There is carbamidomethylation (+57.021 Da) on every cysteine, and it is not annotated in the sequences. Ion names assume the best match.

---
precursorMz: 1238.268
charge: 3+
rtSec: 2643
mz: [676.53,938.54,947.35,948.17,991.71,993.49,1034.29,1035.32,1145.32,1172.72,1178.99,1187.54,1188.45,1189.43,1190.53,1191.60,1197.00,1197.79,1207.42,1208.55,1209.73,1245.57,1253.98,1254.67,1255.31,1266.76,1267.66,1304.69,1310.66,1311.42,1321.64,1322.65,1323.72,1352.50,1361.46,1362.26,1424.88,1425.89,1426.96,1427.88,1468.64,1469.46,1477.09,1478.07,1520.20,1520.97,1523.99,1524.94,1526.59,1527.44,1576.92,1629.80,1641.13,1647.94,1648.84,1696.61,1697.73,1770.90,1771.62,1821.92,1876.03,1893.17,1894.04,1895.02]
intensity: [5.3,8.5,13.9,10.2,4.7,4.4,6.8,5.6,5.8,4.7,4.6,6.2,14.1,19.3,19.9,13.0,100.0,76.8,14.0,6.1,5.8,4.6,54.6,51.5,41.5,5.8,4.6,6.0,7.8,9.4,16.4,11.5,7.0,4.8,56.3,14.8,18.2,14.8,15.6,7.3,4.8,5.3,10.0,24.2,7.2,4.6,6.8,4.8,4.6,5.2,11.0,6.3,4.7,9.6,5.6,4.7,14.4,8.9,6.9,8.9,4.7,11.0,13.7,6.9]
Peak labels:
ion	m/z
y5	676.53
y11	1266.76
y13	1424.88
y14	1523.99
y18	1893.17
y18²⁺	947.35
y20²⁺	1034.29
y23²⁺	1197.00
y24²⁺	1253.98
y28²⁺	1477.09
y29²⁺	1526.59
b9	993.49
b11	1207.42
b12	1321.64
b22²⁺	1145.32
b33²⁺	1696.61
y18-NH3	1876.03
b11-NH3	1190.53
b12-NH3	1304.69
b15-NH3	1629.80
b11-NH3 13C	1191.60
b11 13C	1208.55
y11 13C	1267.66
b12 13C	1322.65
y13 13C	1425.89
y14 13C	1524.94
y18 13C	1894.04
Rank 1: IDDNGFVTMTINPEVSSPGSQVGTGGDDFVLQIFR
Certainty: probable
Molecular formula: C162H250N42O56S
Explained intensity: 43%
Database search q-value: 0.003
Source protein: Bifunctional pilus assembly protein PilQ/type II secretion pathway protein D (pilQ, A0A5M3T0T7)
Location: 659-693
Neutral mass: 3711.782 Da
Stretches of unproven order: I1-F6, T8-M9, T10-I11, P13-V15, P18-Q21, G23-T24, G25-V30, L31-I33, F34-R35

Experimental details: The study identifies the proteins forming slime-secreting nozzle structures in gliding myxobacteria and cyanobacteria. Nozzle-enriched fractions from cell envelopes of Myxococcus xanthus and several filamentous cyanobacteria were purified by density gradients and analysed by mass spectrometry to identify PilQ/GspD family secretins. Recorded for this sample: organism: Limnospira platensis (Arthrospira platensis); material: cell envelope. The sample was digested using trypsin. The peptide ions were fragmented by CID; the mass spectrometer was LTQ Orbitrap Elite. Low-resolution MS/MS; allow 0.5 m/z on fragment masses.